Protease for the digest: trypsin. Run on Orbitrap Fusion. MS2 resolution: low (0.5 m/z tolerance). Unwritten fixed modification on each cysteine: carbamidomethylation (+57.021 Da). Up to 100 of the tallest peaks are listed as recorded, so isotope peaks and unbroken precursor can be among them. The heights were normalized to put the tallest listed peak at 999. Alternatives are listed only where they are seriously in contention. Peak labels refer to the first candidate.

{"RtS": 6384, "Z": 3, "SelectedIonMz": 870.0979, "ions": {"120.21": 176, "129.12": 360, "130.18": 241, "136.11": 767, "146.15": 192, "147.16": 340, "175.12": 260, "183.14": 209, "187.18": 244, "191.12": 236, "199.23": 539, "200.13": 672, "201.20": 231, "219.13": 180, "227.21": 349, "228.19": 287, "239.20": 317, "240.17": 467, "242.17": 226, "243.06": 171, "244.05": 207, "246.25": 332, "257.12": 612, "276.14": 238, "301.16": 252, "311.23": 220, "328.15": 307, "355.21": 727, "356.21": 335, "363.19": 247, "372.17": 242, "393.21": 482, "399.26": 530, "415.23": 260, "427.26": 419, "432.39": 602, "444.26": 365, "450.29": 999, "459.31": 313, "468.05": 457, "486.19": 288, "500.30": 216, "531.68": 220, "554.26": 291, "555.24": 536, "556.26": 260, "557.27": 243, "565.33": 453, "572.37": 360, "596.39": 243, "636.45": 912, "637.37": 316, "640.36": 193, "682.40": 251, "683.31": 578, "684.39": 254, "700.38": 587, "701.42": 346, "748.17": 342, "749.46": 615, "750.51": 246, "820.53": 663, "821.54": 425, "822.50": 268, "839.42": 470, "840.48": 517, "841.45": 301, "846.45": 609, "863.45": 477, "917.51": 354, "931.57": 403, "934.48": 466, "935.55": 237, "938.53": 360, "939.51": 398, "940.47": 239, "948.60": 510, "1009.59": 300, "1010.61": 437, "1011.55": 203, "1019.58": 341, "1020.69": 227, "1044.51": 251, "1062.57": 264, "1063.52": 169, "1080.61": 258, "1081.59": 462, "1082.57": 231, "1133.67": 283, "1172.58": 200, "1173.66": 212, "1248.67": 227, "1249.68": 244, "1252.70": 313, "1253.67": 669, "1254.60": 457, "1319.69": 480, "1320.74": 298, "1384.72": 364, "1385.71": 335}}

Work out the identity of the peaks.
y1 147.16, y2 246.25, y3 393.21, y4 450.29, y5 565.33, y6 636.45, y7 749.46, y8 820.53, y9 948.60, y10 1019.58, y11 1133.67, y12 1248.67, y13 1319.69, b4 444.26, b5 572.37, b6 700.38, b7 863.45, b8 934.48, b9 1062.57, y1-H2O 129.12, b5-H2O 554.26, b6-H2O 682.40, b9-H2O 1044.51, b10-H2O 1172.58, F immonium 120.21, Y immonium 136.11, y6 isotope 637.37, b6 isotope 701.42, y7 isotope 750.51, y8 isotope 821.54, b8 isotope 935.55, y10 isotope 1020.69, b9 isotope 1063.52, y13 isotope 1320.74

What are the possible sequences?
QPAFQQYAQQVADNAQALADGFVK
Reliability: 0.98

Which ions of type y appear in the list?
y1, y2, y3, y4, y5, y6, y7, y8, y9, y10, y11, y12 and y13.

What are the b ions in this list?
b4, b5, b6, b7, b8 and b9.

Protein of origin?
Serine hydroxymethyltransferase (glyA, A0R2V7), residues 339 to 362.